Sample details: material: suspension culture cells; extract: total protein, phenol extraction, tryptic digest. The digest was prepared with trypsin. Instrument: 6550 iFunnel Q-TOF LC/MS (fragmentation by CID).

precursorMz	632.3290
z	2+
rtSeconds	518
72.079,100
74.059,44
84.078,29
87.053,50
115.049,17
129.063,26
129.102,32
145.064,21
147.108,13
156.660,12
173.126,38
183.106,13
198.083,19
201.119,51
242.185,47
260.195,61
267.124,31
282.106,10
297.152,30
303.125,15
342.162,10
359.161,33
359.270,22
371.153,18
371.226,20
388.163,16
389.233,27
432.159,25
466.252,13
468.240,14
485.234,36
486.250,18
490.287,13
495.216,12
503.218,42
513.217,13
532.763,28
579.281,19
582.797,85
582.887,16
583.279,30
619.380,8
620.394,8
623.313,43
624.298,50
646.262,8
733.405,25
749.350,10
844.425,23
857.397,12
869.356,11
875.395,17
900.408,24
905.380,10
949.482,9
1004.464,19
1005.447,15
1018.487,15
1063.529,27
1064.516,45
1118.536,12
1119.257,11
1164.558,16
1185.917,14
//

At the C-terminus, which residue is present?
It is lysine (K).

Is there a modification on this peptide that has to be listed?
No, nothing to report.

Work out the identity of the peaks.
260.195 [y2+ +LK], 389.233 [y3+ +E], 490.287 [y4+ +T], 733.405 [y6+ +DK], 949.482 [y8+ +SE], 1063.529 [y9+ +N], 1164.558 [y10+ +T], 582.797 [y10++], 201.119 [b2+ +VT], 646.262 [b6+], 875.395 [b8+ +KT], 1004.464 [b9+ +E], 129.102 [y1-H2O+], 242.185 [y2-H2O+], 371.226 [y3-H2O+], 844.425 [y7-H2O+], 297.152 [b3-H2O+], 857.397 [b8-H2O+], 173.126 [a2+], 623.313 [parent-H2O++], 72.079 [imm(V)], 74.059 [imm(T)]

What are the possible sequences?
VTNSEDKTELK
Estimated confidence: 99%

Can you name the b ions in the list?
b2, b6, b8 and b9.

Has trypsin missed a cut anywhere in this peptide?
1, on the C-terminal side of K7.

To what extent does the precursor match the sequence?
The theoretical m/z is 632.3250, which gives an error of +6.4 ppm.